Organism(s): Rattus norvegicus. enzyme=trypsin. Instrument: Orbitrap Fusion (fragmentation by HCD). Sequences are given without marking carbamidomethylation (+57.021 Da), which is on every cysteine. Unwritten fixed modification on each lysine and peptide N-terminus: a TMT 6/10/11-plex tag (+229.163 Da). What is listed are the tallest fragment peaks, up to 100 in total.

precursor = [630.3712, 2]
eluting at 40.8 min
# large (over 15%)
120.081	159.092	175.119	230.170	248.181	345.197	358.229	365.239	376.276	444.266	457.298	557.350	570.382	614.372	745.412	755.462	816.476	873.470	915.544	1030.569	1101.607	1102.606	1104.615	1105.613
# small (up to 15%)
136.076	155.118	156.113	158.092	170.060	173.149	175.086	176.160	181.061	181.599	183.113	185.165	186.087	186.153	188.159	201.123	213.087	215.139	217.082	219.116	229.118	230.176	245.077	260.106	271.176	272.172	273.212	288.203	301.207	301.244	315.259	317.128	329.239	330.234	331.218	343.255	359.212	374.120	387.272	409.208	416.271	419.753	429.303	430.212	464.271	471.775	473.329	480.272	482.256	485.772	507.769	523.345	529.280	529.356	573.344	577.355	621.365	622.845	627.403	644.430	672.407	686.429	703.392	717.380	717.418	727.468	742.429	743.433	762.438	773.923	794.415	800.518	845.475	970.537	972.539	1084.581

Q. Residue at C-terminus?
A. Arginine, R.

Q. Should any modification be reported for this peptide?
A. Nope.

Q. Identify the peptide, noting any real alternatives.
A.
* DVLGMQVLR - 99%

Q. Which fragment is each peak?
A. 158.092 y1-NH3, 175.119 y1, 230.170 intact tag, 271.176 y2-NH3, 288.203 y2, 317.128 internal GMQ, 345.197 b1, 387.272 y3, 416.271 a2, 430.212 internal LGMQ, 444.266 b2, 529.356 a3, 557.350 b3, 614.372 b4, 621.365 precursor-H2O²⁺, 703.392 y6, 717.418 a5, 745.412 b5, 816.476 y7, 845.475 a6, 873.470 b6, 915.544 y8, 972.539 b7

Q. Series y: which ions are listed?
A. y1, y2, y3, y6, y7 and y8.

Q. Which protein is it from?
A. Glyoxalase domain-containing protein 4 (Glod4, Q5I0D1), residues 25 to 33.

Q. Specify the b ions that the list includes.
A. b1, b2, b3, b4, b5, b6 and b7.